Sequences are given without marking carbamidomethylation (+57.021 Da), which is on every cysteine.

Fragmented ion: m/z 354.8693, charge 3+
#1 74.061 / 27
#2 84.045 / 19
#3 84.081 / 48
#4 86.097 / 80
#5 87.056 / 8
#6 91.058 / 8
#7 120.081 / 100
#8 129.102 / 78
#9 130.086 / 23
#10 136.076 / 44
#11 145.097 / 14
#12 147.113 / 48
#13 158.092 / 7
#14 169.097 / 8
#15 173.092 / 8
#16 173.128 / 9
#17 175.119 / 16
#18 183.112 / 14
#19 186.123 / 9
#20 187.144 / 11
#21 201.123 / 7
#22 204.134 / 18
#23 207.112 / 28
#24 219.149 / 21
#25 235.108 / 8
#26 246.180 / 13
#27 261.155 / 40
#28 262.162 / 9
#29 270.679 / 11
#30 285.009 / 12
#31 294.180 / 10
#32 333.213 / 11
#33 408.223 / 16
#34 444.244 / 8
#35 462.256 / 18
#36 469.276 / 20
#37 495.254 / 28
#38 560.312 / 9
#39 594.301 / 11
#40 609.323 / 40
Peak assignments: y1+ at 147.113, y1++ at 74.061, y2+ at 204.134, y3+ at 261.155, y4+ at 408.223, y5+ at 495.254, b2+ at 173.092, b5+ at 469.276, y1-H2O+ at 129.102, y1-NH3+ at 130.086, y2-H2O+ at 186.123, a2+ at 145.097, K-NH3 immonium at 84.081, F immonium at 120.081
Possible peptides:
1. TAKPAVSFGGK [99%]
Modified residues: none
Elemental formula: C48H79N13O14
Theoretical neutral mass: 1061.5869 Da
Backbone bonds with an ion: 7 of 10
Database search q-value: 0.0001
Order not shown by the fragments: T1-A2, K3-A5

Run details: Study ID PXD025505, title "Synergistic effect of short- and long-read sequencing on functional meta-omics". The peptides result from digestion with trypsin. Spectra from Q Exactive HF.